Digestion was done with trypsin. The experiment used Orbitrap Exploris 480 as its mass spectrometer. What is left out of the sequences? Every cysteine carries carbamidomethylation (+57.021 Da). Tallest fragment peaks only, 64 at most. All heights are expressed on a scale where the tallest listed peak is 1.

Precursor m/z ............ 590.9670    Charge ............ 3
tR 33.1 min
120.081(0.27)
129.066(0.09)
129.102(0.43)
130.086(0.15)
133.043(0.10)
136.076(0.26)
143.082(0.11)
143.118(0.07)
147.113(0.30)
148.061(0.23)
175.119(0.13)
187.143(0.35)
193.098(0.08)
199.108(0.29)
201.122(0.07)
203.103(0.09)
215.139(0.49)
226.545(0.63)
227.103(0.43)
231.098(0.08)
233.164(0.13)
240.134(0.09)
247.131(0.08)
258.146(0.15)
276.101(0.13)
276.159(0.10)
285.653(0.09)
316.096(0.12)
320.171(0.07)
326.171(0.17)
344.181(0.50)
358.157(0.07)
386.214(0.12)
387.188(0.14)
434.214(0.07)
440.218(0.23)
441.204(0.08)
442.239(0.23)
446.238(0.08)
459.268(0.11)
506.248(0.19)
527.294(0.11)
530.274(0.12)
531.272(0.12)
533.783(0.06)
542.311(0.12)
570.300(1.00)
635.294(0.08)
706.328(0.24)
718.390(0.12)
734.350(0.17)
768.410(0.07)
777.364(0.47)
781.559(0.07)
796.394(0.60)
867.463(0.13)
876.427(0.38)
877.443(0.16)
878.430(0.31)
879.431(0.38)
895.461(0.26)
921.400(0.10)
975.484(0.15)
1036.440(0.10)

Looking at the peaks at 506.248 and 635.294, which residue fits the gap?
The gap equals 129.046 and corresponds to glutamate (E), which has a residue mass of 129.043.

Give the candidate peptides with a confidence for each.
{"RGEVQPEVVAAETQ[Deamidated]EK": "98%"}

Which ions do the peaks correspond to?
{"570.300": "b_5+", "796.394": "b_7+", "777.364": "y_7+", "129.102": "y_1-H2O+", "876.427": "y_8+", "878.430": "b_8-NH3+", "147.113": "y_1+", "895.461": "b_8+", "706.328": "y_6+", "442.239": "b_4+", "506.248": "y_4+", "326.171": "int(PEV)", "877.443": "b_8-H2O+", "258.146": "y_2-H2O+", "975.484": "y_9+", "130.086": "y_1-NH3+", "387.188": "y_3-H2O+", "867.463": "a_8+", "276.159": "y_2+", "285.653": "b_5++", "203.103": "y_3++", "635.294": "y_5+"}

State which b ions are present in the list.
b4, b5, b7 and b8.

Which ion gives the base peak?
At m/z 570.300: b_5+, corresponding to the first 5 residues (RGEVQ), charge 1+.

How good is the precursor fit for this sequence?
The m/z calculates to 590.9671, so the error is -0.2 ppm.

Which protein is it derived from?
ABC-type sugar transport system, periplasmic component (Ferpe_0452, H9UAP9), residues 414 to 429.